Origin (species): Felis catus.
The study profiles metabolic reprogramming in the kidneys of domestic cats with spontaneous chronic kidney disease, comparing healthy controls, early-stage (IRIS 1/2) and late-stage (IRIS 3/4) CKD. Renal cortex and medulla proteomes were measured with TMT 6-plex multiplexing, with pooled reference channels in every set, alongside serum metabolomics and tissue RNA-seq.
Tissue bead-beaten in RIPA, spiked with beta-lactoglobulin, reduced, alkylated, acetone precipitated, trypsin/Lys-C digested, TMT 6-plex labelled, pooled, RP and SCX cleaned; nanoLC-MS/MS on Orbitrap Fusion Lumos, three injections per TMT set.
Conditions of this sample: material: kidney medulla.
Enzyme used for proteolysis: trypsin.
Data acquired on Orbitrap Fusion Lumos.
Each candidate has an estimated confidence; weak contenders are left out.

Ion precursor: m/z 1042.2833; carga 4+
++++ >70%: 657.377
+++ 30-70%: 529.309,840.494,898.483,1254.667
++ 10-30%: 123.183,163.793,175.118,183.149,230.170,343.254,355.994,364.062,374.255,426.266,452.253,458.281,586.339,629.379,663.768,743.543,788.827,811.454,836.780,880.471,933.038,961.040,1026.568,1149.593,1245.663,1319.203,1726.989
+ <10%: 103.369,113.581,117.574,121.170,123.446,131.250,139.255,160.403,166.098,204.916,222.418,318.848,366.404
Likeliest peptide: [+229.1629]-LDQAPGSPSSC[+57.0215]SLEPLMDMGHTLEWK[+229.1629]PLTPASVR (prob. 90%)
Elemental formula: C176[13C]8H295N45[15N]2O56S3
Monoisotopic mass: 4165.1052 Da
Precursor mass error: -0.3 ppm
Matched intensity: 68%
Cleavages seen: 13 of 33
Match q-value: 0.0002
From protein: Endoglin (ENG, A0ABI8ALR9)
Location: 397-430
Residues the ladder does not order: P5-G6, P8-E14, P15-L16, M17-D18, G20-K26, P27-T29, P30-V33
Matched peaks: 175.118 is y1 | 529.309 is y5 | 840.494 is y8 | 961.040 is y15²⁺ | 1026.568 is y16²⁺ | 1149.593 is y18²⁺ | 1254.667 is y20²⁺ | 836.780 is y20³⁺ | 343.254 is b1 | 458.281 is b2 | 586.339 is b3 | 657.377 is b4 | 811.454 is b6 | 898.483 is b7 | 1245.663 is y20-H2O²⁺ | 880.471 is b7-H2O | 629.379 is a4 | 230.170 is cleaved tag